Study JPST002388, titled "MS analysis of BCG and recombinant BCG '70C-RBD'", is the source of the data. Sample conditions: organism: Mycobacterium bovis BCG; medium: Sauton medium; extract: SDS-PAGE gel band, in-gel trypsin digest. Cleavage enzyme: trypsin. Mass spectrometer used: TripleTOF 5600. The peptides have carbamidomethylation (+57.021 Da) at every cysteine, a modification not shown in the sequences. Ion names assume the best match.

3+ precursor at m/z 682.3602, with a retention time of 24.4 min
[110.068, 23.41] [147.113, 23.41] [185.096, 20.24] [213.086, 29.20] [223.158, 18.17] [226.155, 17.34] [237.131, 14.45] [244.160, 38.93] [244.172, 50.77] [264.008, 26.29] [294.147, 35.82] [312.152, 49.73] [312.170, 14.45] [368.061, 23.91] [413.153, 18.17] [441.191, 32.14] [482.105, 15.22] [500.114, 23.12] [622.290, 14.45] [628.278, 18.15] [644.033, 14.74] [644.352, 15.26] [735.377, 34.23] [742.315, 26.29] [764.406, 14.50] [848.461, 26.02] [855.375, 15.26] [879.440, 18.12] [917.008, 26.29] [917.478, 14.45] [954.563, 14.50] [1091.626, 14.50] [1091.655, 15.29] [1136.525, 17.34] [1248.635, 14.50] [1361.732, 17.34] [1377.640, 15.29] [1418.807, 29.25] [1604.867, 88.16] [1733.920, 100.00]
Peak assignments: 147.113 -> y1+, 954.563 -> y9+, 1091.626 -> y10+, 1418.807 -> y13+, 1604.867 -> y14+, 1733.920 -> y15+, 917.008 -> y16++, 213.086 -> b2+, 312.152 -> b3+, 441.191 -> b4+, 742.315 -> b6+, 855.375 -> b7+, 226.155 -> y2-H2O+, 294.147 -> b3-H2O+, 110.068 -> Imm-H
Possible peptides:
1. DPVEWDIVHIDGAQLIPK	high, 99%
Elemental formula: C94H145N23O28
Calculated mass: 2044.0629 Da
Mass error: -2.0 ppm
Order taken from the database: D1-P2, I10-P17